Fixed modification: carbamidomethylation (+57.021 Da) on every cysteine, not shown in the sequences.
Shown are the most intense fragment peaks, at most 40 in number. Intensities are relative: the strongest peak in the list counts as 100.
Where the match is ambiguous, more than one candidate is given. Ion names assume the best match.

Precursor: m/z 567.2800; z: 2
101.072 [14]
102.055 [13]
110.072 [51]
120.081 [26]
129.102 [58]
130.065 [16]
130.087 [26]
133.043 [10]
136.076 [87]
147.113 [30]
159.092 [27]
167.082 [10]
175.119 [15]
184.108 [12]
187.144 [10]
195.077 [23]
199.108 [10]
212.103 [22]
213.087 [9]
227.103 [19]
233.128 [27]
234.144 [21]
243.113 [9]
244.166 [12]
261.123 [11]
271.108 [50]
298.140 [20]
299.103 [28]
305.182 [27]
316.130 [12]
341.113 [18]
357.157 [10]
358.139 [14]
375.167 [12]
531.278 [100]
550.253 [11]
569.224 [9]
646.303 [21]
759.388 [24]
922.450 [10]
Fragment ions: 147.113 [y1 +K]; 234.144 [y2 +S]; 305.182 [y3 +A]; 531.278 [y5 +PE]; 646.303 [y6 +D]; 759.388 [y7 +L]; 922.450 [y8 +Y]; 212.103 [b2 +NP]; 375.167 [b3 +Y]; 129.102 [y1-H2O]; 130.087 [y1-NH3]; 195.077 [b2-NH3]; 357.157 [b3-H2O]; 358.139 [b3-NH3]; 184.108 [a2]; 199.108 [int(PE-CO)]; 213.087 [int(DP)]; 227.103 [int(PE)]; 233.128 [int(PY-CO)]; 261.123 [int(PY)]; 298.140 [int(PEA)]; 102.055 [immonium E]; 136.076 [immonium Y]
Likeliest peptide: NPYLDPEASK
Chance of being right: 99%
PTMs: none; Precursor mass error: +4.8 ppm; From protein: Monocyte differentiation antigen CD14 (CD14, Q9TTT3); Residues: 325-334; Protein's organism: Equus caballus; Neutral mass: 1132.545 Da

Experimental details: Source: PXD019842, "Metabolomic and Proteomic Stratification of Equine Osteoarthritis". Organism(s): Equus caballus. Sample details: material: synovial fluid; extract: native (no depletion). Digestion: trypsin. Data were collected on Q Exactive.